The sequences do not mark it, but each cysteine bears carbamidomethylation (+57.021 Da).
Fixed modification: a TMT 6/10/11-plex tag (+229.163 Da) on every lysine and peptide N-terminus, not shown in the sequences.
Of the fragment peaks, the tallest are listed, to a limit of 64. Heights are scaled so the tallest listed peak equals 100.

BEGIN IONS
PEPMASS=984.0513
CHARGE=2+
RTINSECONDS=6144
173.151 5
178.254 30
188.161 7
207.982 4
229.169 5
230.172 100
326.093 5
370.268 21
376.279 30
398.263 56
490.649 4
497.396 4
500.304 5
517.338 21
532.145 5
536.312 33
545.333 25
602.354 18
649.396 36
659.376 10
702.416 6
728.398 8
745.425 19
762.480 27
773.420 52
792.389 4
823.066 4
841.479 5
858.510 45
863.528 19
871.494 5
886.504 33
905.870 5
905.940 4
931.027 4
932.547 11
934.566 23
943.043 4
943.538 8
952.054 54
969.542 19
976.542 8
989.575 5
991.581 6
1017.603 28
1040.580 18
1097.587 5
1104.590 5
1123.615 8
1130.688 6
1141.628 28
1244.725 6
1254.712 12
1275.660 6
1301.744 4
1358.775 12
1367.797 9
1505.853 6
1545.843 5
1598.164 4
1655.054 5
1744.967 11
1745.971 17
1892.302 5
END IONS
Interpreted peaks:
230.17,tag ion
370.27,a2
376.28,y1
398.26,b2
517.34,a3
536.31,y2
545.33,b3
602.35,b4
649.40,y3
659.38,b5
745.43,a6
762.48,y4
773.42,b6
858.51,a7
863.53,y5
886.50,b7
934.57,y6
952.05,parent-CH4SO^2
969.54,b8-CH4SO
1017.60,y7-CH4SO
1040.58,b9-CH4SO
1130.69,y8-CH4SO
1141.63,b10-CH4SO
1244.73,y9-CH4SO
1254.71,b11-CH4SO
1358.78,y11-CH4SO
1367.80,b12-CH4SO
1505.85,y12-CH4SO
Sequence: PAFGGNIM(ox)ATILCK [very strong, 99%]
Mods: oxidation on M8
Formula: C82[13C]8H149N19[15N]2O23S2
Calculated monoisotopic mass: 1966.0786 Da
Share of listed intensity explained: 76%
Cleavages seen: 12 of 13
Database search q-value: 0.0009
From protein: Electron transfer flavoprotein alpha/beta-subunit (Dhaf_2775, B8FX80)
Location: 231-244
Protein's organism: Desulfitobacterium hafniense
Neutral mass: 1966.088 Da
Order not fixed by the main ion series: P1-A2

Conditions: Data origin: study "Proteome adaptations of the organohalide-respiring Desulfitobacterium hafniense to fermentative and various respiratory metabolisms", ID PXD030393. Sample species: Desulfitobacterium hafniense DCB-2. The sample: strain: DCB-2; material: cells; extract: OFF-Gel peptide fraction; fraction: 12. The enzyme used for digestion was trypsin. Recorded with HCD fragmentation (instrument: Orbitrap Fusion Lumos).